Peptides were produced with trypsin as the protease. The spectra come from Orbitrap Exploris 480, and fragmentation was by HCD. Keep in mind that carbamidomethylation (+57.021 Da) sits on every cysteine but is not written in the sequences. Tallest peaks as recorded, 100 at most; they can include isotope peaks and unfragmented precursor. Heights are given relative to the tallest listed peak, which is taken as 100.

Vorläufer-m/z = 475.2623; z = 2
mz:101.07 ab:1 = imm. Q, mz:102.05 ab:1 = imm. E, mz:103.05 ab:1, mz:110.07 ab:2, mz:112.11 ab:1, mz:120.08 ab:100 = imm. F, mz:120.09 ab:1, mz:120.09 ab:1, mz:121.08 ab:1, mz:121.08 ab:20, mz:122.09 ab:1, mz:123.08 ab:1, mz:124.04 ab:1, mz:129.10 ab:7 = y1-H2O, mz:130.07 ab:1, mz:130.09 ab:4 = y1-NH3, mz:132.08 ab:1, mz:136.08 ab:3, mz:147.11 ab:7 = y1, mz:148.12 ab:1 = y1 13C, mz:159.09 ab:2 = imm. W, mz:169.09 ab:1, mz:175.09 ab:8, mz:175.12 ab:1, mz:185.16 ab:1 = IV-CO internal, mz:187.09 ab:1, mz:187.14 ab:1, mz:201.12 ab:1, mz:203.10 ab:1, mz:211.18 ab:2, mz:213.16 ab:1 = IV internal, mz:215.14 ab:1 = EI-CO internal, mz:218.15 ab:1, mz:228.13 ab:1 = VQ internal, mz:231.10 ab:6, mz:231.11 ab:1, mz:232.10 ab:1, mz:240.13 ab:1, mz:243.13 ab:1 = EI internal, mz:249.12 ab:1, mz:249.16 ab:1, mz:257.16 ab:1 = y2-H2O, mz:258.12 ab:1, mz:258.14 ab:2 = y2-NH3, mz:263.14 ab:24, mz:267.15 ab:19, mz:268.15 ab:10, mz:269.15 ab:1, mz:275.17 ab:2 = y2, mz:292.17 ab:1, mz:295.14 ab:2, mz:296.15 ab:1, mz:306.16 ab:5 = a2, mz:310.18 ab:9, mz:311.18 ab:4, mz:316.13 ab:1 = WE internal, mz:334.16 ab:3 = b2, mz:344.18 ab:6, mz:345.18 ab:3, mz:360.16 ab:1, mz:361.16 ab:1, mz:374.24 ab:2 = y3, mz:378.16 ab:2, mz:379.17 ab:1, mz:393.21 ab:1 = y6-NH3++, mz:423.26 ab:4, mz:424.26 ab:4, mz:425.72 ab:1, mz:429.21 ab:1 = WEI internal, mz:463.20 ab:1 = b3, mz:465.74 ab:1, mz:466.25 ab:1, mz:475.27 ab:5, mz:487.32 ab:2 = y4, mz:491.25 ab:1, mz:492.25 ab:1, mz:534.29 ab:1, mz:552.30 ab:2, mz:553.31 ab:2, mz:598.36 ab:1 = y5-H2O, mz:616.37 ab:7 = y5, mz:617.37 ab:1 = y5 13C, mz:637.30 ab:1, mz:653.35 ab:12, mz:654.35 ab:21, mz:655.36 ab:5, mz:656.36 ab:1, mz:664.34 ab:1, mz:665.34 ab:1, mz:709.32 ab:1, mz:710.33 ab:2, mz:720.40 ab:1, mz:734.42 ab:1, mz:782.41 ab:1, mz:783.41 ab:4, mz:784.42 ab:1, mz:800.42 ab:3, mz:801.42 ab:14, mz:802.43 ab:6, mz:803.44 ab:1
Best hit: FWEIVQK (almost certain, 99%)
Modifications: none
Formula: C47H68N10O11
Mass error: +3.3 ppm
Intensity explained: 39%
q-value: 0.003
Neutral mass: 948.510 Da
Probable co-eluting peptide: FFTELYK (2+), giving b2 295.14, y2 310.18, y3 423.26, y4 552.30, y5 653.35, y6 800.42